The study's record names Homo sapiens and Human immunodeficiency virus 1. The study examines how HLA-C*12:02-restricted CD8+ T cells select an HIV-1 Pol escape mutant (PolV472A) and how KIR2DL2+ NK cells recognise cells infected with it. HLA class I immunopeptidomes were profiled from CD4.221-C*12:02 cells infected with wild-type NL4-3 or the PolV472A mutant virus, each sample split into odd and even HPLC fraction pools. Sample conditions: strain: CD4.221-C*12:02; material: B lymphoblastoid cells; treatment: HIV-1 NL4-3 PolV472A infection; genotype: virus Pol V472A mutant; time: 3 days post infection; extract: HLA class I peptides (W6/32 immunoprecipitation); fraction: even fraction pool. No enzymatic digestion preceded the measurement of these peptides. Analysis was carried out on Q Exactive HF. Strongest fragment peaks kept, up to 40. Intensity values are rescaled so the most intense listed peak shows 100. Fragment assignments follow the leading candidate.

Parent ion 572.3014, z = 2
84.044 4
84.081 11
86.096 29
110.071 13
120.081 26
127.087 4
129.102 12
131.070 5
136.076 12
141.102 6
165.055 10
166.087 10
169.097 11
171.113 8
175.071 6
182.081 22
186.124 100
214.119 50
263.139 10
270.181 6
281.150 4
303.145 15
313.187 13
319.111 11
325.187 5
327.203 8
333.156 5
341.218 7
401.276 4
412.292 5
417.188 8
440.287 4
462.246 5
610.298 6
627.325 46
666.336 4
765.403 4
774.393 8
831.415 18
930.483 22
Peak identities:
86.096: immonium L/I
110.071: immonium H
120.081: immonium F
166.087: y1
186.124: a2
214.119: b2
303.145: y2
313.187: b3
325.187: PLN internal
417.188: y3
462.246: PLNH internal
610.298: y5-NH3
627.325: y5
774.393: y6
831.415: y7
930.483: y8
Ranking:
  NVVGFPLNHF (99%)
Modifications: none; Elemental formula: C55H78N14O13; Bonds covered: 7 of 9; From protein: Probable bifunctional dTTP/UTP pyrophosphatase/methyltransferase protein (ASMTL, O95671); Protein positions: 195-204; Neutral mass: 1142.588 Da